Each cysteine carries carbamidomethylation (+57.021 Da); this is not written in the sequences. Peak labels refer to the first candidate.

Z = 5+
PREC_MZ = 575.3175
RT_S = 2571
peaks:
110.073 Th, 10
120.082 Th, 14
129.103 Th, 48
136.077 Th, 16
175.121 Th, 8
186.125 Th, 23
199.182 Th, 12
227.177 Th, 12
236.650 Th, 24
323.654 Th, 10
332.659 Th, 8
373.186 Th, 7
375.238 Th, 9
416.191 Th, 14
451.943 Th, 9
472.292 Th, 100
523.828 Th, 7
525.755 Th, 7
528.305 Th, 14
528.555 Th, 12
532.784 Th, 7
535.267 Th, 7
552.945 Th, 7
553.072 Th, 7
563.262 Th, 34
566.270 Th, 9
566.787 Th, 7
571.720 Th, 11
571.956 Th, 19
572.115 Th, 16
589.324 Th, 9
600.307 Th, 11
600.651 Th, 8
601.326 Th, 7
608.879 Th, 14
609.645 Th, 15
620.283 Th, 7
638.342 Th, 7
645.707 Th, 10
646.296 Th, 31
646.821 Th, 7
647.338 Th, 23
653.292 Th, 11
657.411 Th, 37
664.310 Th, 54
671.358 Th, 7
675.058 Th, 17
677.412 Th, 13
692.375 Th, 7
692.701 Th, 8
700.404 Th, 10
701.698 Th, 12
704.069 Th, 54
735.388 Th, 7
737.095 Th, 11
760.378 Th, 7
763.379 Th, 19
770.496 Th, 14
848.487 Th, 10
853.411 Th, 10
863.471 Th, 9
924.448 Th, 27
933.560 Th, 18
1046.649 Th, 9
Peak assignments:
ion	m/z
y1	175.12
y3	375.24
y4	472.29
y4++	236.65
y6	657.41
y7	770.50
y8	933.56
y9	1046.65
y9++	523.83
y11++	608.88
y12++	677.41
y12+++	451.94
y15++	848.49
y18+++	675.06
y19+++	704.07
y20+++	737.10
b4	416.19
b5	563.26
b6	664.31
b6++	332.66
b7	763.38
b14++	760.38
b15+++	552.95
b16+++	571.96
b17+++	609.65
b18+++	647.34
b19+++	701.70
b6-H2O	646.30
b6-H2O++	323.65
b7-H2O++	373.19
a5	535.27
a7	735.39
prec-H2O^5	571.72
int. GK	186.13
int. II-CO	199.18
int. II	227.18
H immonium	110.07
F immonium	120.08
Y immonium	136.08
Likeliest peptide: RDGSFTVSAQKNVEHGIIYIGKPSLR 99%
Mods: none | Elemental formula: C127H206N38O38 | Precursor mass error: +5.4 ppm | Intensity explained: 72% | Bond coverage: 16 of 25 | Protein: Calcium uptake protein 2, mitochondrial (MICU2, Q8IYU8) | Protein's organism: Homo sapiens | Measured neutral mass: 2871.551 Da | Order taken from the database: R1-S4, A9-K11, N12-E14, G21-K22, S24-L25

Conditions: Sampled organism(s): Homo sapiens. Method used for fragmentation: HCD.